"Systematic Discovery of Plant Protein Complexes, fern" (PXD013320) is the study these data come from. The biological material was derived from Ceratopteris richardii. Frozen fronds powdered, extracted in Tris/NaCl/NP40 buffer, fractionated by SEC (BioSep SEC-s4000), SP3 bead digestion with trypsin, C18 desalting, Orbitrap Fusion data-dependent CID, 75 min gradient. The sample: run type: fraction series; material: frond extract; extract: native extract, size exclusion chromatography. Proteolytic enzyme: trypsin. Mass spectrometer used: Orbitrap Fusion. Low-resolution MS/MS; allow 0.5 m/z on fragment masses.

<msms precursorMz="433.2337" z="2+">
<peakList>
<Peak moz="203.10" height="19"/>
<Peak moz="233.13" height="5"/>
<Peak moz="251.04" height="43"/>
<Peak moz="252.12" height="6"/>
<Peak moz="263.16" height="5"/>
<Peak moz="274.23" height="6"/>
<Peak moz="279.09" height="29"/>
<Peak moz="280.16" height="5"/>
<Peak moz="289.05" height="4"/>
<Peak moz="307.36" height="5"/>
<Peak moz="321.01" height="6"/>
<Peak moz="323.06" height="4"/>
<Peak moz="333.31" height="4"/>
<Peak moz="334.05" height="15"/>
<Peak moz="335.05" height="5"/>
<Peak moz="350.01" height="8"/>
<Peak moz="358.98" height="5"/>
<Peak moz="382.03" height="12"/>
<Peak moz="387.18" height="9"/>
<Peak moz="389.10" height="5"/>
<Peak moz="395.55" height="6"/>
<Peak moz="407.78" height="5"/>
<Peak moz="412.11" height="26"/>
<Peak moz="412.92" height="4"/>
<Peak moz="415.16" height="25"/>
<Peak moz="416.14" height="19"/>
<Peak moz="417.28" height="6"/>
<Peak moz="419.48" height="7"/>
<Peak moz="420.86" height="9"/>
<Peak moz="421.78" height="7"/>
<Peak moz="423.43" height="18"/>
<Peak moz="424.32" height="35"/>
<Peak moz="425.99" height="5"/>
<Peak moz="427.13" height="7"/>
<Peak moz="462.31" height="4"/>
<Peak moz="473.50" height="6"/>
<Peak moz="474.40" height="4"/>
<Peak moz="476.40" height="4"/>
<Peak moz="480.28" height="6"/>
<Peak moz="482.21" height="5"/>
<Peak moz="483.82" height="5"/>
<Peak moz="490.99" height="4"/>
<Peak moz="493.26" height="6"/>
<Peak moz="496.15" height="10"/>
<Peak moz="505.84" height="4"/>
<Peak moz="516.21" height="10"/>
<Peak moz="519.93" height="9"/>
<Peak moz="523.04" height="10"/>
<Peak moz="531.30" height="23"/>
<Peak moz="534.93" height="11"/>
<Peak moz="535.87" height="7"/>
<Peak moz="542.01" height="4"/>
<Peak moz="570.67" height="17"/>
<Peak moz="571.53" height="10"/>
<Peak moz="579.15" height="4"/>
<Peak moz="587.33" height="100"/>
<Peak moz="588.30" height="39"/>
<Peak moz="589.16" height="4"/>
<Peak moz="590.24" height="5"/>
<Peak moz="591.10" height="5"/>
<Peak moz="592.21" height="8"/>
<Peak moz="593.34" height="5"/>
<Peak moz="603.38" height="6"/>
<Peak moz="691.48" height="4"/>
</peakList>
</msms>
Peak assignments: a2 (251.04), y2 (274.23), b2 (279.09), b3 (350.01), y3 (387.18), prec-H2O++ (424.32), y4 (516.21), y5 (587.33), y5 13C (588.30), b5 (592.21)
Proposed peptide: FMAELVR (very high, 98%)
Mods: none
Mass error: +0.1 ppm
Matched intensity: 40%
Backbone bonds with an ion: 4 of 6
Precursor neutral mass: 864.453 Da
Order not shown by the fragments: F1-M2, V6-R7